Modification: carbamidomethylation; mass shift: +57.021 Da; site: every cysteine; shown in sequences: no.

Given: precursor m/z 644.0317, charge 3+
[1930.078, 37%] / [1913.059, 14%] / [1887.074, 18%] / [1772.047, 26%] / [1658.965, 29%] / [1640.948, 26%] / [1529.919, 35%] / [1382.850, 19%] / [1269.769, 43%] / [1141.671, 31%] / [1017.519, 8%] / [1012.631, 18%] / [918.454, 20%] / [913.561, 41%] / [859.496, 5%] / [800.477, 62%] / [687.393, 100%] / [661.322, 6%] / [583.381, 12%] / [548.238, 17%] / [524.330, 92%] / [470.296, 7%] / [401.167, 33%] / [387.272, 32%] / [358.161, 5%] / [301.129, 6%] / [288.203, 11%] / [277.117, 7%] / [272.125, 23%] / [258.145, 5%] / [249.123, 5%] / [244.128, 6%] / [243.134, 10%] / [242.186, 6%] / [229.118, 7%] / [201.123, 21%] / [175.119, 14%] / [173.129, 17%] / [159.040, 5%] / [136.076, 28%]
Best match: (+43.01)-DIEFLKEVLLYHVIR (strong)
Elemental formula: C91H144N22O24
Share of listed intensity explained: 92%
Bond coverage: 14 of 14
Neutral mass: 1929.073 Da
Marked peaks: [(687.393, "y5"), (524.330, "y4"), (800.477, "y6"), (1269.769, "y10"), (913.561, "y7"), (1930.078, "precursor"), (1529.919, "y12"), (401.167, "b3"), (387.272, "y3"), (1141.671, "y9"), (1658.965, "y13"), (136.076, "immonium Y"), (1772.047, "y14"), (1640.948, "y13-H2O"), (272.125, "b2"), (201.123, "internal EV-CO"), (918.454, "b7"), (1382.850, "y11"), (1012.631, "y8"), (548.238, "b4"), (175.119, "y1"), (288.203, "y2"), (243.134, "internal IE"), (1017.519, "b8"), (229.118, "internal EV"), (470.296, "internal LKEV"), (277.117, "internal EF"), (661.322, "b5"), (244.128, "a2"), (301.129, "internal YH"), (242.186, "internal LK"), (258.145, "internal KE"), (249.123, "internal EF-CO"), (159.040, "b1")]

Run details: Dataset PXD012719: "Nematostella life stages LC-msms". The analysed material came from Nematostella vectensis. Proteolysis: trypsin. Acquired on Q Exactive. The peak lists were processed by MaxQuant, which moves fragments of known charge to their 1+ m/z.